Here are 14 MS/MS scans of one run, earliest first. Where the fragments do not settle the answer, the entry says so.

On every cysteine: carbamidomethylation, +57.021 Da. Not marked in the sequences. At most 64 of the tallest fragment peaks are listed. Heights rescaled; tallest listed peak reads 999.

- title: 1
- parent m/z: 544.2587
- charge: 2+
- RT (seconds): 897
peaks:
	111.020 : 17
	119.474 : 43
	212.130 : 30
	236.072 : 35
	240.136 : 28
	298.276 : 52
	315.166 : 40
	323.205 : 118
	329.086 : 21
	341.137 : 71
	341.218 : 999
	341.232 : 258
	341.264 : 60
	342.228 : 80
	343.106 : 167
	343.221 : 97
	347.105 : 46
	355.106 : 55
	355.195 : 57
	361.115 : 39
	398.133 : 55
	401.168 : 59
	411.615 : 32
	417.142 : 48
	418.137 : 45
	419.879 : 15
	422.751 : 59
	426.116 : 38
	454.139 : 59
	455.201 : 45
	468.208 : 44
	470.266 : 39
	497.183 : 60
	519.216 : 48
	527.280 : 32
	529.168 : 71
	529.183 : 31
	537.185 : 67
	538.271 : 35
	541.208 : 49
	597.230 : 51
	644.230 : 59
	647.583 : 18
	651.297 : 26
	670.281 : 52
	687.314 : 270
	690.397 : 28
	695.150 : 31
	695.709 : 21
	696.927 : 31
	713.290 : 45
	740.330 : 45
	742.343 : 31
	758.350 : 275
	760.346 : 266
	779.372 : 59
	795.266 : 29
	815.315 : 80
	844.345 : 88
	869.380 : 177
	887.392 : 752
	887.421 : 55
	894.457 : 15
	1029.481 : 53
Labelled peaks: 323.205 (y3-H2O), 341.218 (y3), 343.106 (int EAC-H2O), 361.115 (int EAC), 418.137 (int EACG), 470.266 (y4), 527.280 (y5), 670.281 (y6-NH3), 687.314 (y6), 740.330 (y7-H2O), 758.350 (y7), 844.345 (b8), 869.380 (y8-H2O), 887.392 (y8)
First choice: SIEACGEPPK (0.99)
Precursor error: +1.2 ppm
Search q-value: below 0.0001
Order not shown by the fragments: S1-I2, P9-K10

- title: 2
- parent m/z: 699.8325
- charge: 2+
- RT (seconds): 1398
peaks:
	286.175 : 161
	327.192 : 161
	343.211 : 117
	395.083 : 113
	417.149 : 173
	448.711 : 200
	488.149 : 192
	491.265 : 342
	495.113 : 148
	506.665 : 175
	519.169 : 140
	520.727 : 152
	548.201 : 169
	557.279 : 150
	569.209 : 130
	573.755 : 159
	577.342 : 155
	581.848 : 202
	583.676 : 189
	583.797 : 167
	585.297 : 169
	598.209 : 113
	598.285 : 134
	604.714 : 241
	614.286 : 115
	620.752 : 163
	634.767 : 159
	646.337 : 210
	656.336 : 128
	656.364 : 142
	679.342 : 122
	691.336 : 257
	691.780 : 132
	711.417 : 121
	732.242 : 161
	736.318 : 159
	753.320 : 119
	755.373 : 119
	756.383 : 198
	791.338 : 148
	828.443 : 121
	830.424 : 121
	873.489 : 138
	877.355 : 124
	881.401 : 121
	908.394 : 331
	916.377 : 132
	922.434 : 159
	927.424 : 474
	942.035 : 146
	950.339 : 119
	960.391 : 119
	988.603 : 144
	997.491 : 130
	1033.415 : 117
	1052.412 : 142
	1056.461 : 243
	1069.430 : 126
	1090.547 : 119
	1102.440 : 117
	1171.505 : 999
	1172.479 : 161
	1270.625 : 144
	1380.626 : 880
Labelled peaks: 491.265 (y4), 755.373 (y6), 908.394 (b8), 927.424 (y8), 1056.461 (y9), 1171.505 (y10)
First choice: KVDEGDYTCIAK (0.90)
Precursor error: +0.5 ppm
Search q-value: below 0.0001
Order not shown by the fragments: K1-V2, G5-D6, Y7-T8, C9-K12

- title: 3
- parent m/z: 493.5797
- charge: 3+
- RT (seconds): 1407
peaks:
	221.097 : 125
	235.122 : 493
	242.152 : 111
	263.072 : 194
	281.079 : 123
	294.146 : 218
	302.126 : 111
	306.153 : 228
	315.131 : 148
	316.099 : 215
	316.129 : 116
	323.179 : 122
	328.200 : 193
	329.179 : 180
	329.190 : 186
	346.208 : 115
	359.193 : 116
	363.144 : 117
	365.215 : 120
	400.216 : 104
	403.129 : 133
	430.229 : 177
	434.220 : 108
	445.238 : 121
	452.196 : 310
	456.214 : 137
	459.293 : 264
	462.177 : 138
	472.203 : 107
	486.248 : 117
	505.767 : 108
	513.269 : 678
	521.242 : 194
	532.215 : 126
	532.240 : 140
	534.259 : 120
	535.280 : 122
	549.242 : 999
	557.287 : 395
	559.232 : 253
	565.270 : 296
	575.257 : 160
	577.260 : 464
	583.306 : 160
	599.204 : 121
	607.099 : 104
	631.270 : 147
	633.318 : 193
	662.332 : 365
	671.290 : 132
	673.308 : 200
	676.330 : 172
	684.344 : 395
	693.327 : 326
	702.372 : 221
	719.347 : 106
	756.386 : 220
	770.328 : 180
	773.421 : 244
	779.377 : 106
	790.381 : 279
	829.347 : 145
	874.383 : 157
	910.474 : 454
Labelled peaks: 328.200 (y3-H2O), 329.179 (a3), 346.208 (y3), 459.293 (y4), 472.203 (b4), 557.287 (y5-NH3), 702.372 (y6), 756.386 (y7-NH3), 773.421 (y7), 910.474 (y8)
First choice: ENLDPHAQDLQAK (0.98)
Precursor error: +0.8 ppm
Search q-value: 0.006
Order not shown by the fragments: E1-D4, Q8-D9, Q11-K13

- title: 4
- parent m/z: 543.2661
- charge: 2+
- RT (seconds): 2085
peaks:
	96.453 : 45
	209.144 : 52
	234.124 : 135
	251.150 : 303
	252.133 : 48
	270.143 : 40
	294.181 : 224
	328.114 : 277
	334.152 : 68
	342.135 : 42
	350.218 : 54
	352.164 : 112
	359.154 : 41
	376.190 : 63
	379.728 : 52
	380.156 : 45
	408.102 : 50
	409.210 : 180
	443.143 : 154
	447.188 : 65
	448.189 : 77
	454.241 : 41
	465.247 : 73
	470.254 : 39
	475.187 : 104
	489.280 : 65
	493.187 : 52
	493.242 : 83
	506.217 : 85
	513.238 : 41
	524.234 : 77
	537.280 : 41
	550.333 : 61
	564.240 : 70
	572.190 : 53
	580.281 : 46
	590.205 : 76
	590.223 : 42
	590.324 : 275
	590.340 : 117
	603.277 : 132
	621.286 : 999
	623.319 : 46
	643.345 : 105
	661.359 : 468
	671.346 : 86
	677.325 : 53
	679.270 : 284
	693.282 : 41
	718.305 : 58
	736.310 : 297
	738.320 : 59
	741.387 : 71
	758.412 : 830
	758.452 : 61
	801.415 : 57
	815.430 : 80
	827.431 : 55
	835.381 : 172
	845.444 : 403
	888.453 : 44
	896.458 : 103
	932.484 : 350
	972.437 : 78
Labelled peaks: 251.150 (b2), 350.218 (b3), 465.247 (b4), 580.281 (b5), 603.277 (y6-H2O), 621.286 (y6), 718.305 (y7-H2O), 736.310 (y7), 835.381 (y8)
First choice: HIVDDGSSQK (0.90)
Precursor error: +2.5 ppm
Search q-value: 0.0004
Order not shown by the fragments: H1-I2, G6-K10

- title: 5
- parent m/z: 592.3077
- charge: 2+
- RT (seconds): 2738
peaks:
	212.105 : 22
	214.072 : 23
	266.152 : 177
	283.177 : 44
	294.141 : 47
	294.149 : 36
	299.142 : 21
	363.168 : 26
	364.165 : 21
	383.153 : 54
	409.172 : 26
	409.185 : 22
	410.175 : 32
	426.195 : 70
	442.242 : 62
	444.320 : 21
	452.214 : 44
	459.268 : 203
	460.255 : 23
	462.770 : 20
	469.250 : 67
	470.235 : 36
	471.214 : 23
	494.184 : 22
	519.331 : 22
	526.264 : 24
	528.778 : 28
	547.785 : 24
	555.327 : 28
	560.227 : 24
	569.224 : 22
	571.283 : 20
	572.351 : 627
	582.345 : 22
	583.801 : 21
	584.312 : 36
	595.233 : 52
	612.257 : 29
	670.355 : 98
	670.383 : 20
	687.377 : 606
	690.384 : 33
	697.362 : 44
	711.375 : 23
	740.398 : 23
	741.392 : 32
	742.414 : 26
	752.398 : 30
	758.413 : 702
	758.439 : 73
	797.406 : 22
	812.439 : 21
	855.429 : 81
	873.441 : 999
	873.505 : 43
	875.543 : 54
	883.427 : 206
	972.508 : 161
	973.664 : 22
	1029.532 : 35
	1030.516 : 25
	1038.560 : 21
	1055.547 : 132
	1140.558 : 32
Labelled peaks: 212.105 (b2), 383.153 (b4-NH3), 442.242 (y4-H2O), 460.255 (y4), 555.327 (y5-H2O), 583.801 (parent-NH3(2+)), 670.355 (y6-NH3), 687.377 (y6), 972.508 (y9)
First choice: NPTSPNLDVAR (0.80)

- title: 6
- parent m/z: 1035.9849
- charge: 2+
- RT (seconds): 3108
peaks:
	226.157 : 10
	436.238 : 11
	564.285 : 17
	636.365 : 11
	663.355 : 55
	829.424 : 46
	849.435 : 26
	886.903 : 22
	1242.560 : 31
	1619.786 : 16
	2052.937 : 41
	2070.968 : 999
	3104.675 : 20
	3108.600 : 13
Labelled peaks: 226.157 (y2-H2O), 436.238 (b4), 564.285 (b5), 663.355 (b6), 829.424 (y7), 849.435 (b7), 886.903 (y14(2+)), 1242.560 (b10), 2070.968 (parent)
First choice: GQIHQVWYDDPQSICPK (0.90)
Precursor error: -3.7 ppm
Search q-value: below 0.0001
Order not shown by the fragments: G1-I3, Y8-D10, P11-K17

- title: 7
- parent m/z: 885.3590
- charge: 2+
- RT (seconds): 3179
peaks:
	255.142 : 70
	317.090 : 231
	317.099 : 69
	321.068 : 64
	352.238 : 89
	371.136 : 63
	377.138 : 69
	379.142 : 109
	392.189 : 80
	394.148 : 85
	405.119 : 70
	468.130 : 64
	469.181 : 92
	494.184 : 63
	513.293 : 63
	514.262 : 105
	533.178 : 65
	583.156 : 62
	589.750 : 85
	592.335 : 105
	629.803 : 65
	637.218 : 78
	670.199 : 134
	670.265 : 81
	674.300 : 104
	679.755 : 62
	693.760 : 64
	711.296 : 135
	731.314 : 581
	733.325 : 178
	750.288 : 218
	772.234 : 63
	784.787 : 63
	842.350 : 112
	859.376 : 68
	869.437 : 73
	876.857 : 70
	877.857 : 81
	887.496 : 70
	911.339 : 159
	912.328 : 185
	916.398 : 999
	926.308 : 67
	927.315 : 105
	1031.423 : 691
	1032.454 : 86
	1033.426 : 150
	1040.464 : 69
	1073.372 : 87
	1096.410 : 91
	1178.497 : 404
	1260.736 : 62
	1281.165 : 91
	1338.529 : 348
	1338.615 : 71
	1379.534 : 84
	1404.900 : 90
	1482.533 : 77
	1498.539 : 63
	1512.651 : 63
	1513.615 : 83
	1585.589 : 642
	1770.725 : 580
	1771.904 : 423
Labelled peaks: 321.068 (int CC), 514.262 (y4), 589.750 (y10(2+)), 674.300 (y5), 731.314 (y6), 784.787 (y13-NH3(2+)), 842.350 (y7-NH3), 859.376 (y7), 876.857 (parent-NH3(2+)), 911.339 (b8), 916.398 (y8), 1031.423 (y9), 1096.410 (b10), 1178.497 (y10), 1338.529 (y11), 1498.539 (y12), 1585.589 (y13)
First choice: AISCCFDGQGCYFGK (0.99)
Precursor error: +1.5 ppm
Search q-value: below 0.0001
Order not shown by the fragments: A1-I2, Y12-K15

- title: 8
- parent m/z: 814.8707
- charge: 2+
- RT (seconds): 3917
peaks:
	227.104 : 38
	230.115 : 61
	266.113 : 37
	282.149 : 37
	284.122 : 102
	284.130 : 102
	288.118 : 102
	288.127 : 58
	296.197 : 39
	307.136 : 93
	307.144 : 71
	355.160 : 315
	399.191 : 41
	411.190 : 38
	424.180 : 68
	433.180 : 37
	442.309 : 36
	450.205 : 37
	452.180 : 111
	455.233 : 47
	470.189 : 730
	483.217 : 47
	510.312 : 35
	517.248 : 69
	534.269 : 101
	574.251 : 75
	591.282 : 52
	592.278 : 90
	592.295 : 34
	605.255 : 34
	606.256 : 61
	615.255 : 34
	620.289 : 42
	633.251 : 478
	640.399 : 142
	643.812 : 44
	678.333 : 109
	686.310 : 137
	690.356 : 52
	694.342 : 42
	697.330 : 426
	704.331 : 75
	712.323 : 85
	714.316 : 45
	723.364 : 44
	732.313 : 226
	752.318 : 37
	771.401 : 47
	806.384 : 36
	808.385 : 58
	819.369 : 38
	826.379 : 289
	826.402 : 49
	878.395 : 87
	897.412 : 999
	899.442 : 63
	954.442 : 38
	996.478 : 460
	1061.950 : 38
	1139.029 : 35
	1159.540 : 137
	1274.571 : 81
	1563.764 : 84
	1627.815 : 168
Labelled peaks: 266.113 (b3-H2O), 284.122 (b3), 288.118 (int TAD), 307.144 (y2), 355.160 (b4), 452.180 (b5-H2O), 470.189 (b5), 517.248 (y4-NH3), 534.269 (y4), 605.255 (a6), 633.251 (b6), 697.330 (y5), 714.316 (b7-H2O), 732.313 (b7), 826.379 (y6), 897.412 (y7), 996.478 (y8), 1159.540 (y9), 1274.571 (y10)
First choice: [Gln->pyro-Glu]-QATADYVAEYNICK (0.99)
Precursor error: +4.9 ppm
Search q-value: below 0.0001
Order not shown by the fragments: Q1-T3, N11-I12, C13-K14

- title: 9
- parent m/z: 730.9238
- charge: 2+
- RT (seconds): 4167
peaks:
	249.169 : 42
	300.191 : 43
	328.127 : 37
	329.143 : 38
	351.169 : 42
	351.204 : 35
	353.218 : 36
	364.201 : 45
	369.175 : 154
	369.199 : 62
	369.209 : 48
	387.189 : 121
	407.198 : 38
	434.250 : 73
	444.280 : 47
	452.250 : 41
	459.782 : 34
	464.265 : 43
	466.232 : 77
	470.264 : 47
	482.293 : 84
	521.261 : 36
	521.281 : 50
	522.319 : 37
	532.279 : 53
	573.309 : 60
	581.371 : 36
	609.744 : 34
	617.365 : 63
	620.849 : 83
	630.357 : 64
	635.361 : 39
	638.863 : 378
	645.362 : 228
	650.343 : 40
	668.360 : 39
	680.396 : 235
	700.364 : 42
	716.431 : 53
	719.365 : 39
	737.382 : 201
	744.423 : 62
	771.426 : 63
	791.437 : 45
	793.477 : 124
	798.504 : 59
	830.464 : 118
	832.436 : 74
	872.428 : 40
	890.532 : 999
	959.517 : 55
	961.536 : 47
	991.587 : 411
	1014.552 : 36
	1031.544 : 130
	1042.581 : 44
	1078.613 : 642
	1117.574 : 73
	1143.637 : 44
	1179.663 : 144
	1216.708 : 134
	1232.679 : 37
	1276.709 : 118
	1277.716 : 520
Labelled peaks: 387.189 (int PTST), 452.250 (b5-H2O), 470.264 (b5), 482.293 (int PLASI), 522.319 (y4), 630.357 (y12-NH3(2+)), 638.863 (y12(2+)), 645.362 (int PLASIY), 650.343 (b7-H2O), 668.360 (b7), 680.396 (y6), 793.477 (y7), 890.532 (y8), 991.587 (y9), 1078.613 (y10), 1179.663 (y11), 1276.709 (y12)
First choice: ALPTSTPLASIYVK (0.99)
Precursor error: +3.0 ppm
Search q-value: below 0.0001
Order not shown by the fragments: A1-L2, A9-S10, I11-K14

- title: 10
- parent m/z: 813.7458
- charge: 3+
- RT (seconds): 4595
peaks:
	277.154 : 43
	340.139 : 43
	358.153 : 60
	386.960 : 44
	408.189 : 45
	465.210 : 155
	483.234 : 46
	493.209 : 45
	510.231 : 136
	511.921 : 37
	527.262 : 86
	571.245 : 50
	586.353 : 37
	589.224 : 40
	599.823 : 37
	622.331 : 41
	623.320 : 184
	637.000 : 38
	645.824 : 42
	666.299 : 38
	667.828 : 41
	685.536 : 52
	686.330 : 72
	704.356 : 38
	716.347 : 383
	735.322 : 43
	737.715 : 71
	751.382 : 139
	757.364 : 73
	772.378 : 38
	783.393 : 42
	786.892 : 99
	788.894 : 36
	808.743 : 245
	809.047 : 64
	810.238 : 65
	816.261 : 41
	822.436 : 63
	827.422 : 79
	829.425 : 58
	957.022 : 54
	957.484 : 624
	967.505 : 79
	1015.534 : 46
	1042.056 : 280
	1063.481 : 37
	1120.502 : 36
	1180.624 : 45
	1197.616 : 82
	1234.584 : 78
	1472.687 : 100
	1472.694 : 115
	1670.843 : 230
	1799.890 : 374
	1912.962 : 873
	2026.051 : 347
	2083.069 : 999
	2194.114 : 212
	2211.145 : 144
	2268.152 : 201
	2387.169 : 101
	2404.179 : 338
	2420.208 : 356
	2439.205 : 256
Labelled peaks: 510.231 (b6-NH3), 527.262 (b6), 622.331 (b7-H2O), 623.320 (b7-NH3), 686.330 (y11(2+)), 716.347 (y6), 737.715 (y19(3+)), 751.382 (b8-H2O), 827.422 (y14-NH3(2+)), 829.425 (y7), 957.484 (y8), 967.505 (b10), 1042.056 (y18(2+)), 1234.584 (y10), 1472.694 (y12), 1670.843 (y14), 1799.890 (y15), 1912.962 (y16), 2026.051 (y17), 2083.069 (y18), 2194.114 (y19-NH3), 2211.145 (y19), 2268.152 (y20), 2439.205 (parent)
First choice: GNGQGILEVVTHYNQLPEVDEK (0.99)
Precursor error: +3.2 ppm
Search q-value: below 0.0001
Order not shown by the fragments: G1-N2, Y13-N14, P17-K22

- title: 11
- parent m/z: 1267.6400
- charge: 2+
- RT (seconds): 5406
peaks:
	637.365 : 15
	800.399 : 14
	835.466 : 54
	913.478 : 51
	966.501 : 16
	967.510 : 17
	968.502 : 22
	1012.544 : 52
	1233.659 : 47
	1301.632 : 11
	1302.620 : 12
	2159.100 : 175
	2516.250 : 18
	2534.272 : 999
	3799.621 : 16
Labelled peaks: 637.365 (y5), 800.399 (b7), 835.466 (y7), 913.478 (b8), 966.501 (y8), 967.510 (y17(2+)), 1012.544 (b9), 1233.659 (y11), 1301.632 (b11), 2159.100 (y19), 2534.272 (parent)
First choice: FEVPQAQIVCEPGIMPTTFITR (0.90)
Precursor error: -2.2 ppm
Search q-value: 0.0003
Order not shown by the fragments: F1-V3, P4-Q5, A6-Q7, C10-E11, P12-I14, P16-T17, T18-R22

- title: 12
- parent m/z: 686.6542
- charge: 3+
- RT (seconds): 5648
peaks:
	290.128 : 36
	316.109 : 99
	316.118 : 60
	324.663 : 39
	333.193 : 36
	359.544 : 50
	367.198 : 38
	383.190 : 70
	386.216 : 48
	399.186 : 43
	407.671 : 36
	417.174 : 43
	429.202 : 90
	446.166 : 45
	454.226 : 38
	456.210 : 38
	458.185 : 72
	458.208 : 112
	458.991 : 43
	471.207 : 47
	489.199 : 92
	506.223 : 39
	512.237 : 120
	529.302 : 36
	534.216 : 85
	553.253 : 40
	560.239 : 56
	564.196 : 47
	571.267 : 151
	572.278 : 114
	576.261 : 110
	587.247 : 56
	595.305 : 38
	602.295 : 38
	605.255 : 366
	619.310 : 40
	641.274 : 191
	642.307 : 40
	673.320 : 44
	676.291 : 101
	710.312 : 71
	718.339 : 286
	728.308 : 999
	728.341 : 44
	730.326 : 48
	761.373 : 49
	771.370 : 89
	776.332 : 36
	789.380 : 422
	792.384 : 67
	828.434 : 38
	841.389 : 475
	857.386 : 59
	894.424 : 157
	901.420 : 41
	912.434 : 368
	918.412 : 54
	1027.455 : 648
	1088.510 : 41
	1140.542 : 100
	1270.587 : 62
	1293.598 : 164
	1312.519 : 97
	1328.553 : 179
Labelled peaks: 506.223 (a5), 512.237 (y4), 534.216 (b5), 587.247 (b6-H2O), 605.255 (b6), 641.274 (y5), 710.312 (y6-H2O), 718.339 (b7), 728.308 (y6), 771.370 (b8-H2O), 789.380 (b8), 841.389 (y7), 894.424 (y8-H2O), 912.434 (y8), 918.412 (b9), 1027.455 (y9), 1140.542 (y10)
First choice: AAFDEAIAELDALSEDSYK (0.99)
Precursor error: -3.4 ppm
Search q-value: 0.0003
Order not shown by the fragments: A1-E5, D16-K19

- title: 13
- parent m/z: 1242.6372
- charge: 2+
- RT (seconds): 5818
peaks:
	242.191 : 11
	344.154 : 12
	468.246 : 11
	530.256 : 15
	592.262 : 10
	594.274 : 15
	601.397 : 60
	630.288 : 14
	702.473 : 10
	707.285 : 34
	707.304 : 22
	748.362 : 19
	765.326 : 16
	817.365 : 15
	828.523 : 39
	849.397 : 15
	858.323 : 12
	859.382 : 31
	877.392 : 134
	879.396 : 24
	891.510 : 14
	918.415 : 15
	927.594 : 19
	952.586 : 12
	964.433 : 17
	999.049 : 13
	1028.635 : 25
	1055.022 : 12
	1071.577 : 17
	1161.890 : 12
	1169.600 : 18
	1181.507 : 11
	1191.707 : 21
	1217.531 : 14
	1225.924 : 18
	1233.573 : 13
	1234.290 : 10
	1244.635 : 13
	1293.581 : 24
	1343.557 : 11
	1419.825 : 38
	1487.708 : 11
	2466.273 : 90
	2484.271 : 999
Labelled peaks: 592.262 (b5), 601.397 (y5), 707.285 (b6), 828.523 (y7), 849.397 (a8), 859.382 (b8-H2O), 877.392 (b8), 927.594 (y8), 964.433 (b9), 1028.635 (y9), 1191.707 (y10), 1293.581 (b12), 1419.825 (y12)
First choice: VEDFTDGLSTDIYTVQVLEVIK (0.90)
Precursor error: -3.4 ppm
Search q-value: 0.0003
Order not shown by the fragments: V1-T5, G7-L8, D11-I12, Q16-V17, L18-K22

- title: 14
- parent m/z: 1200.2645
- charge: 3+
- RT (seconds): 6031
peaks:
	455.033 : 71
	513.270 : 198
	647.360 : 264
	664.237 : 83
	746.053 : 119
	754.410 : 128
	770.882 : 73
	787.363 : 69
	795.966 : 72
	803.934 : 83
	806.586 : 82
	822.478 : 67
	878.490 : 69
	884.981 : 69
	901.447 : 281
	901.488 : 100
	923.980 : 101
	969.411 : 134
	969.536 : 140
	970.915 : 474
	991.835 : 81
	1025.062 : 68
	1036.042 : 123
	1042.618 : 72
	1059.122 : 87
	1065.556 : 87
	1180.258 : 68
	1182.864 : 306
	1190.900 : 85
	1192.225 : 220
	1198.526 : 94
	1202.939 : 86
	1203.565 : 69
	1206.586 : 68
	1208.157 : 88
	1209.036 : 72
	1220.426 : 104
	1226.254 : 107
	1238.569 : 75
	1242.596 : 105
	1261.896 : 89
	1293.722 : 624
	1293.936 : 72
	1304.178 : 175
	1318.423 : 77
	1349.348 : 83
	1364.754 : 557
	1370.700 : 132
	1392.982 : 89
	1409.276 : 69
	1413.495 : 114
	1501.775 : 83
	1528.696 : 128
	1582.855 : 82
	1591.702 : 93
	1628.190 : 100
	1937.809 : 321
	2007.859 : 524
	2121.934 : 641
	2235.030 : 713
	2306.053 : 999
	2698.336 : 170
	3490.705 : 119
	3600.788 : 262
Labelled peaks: 513.270 (b5), 647.360 (y10(2+)), 664.237 (int PYGCGE), 754.410 (b7), 795.966 (y13(2+)), 822.478 (y14-H2O(2+)), 901.447 (b8), 969.536 (y7), 1293.722 (y10), 1364.754 (y11), 1937.809 (b17), 2121.934 (b19), 2235.030 (b20), 2306.053 (b21), 2698.336 (y23)
First choice: NLDGLLQM[Oxidation]PYGCGEQNMALLAPNIYILEYLR (0.90)
Precursor error: +1.3 ppm
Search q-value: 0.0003
Order not shown by the fragments: N1-L5, L6-Q7, P9-M17, P22-I24, Y25-R31

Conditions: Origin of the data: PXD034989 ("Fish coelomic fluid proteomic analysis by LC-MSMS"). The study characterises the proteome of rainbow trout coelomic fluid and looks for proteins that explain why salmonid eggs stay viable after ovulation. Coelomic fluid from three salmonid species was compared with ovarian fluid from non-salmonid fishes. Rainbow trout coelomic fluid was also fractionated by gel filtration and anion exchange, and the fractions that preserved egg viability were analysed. The protein sample was treated with trypsin for digestion. Instrument | timsTOF Pro.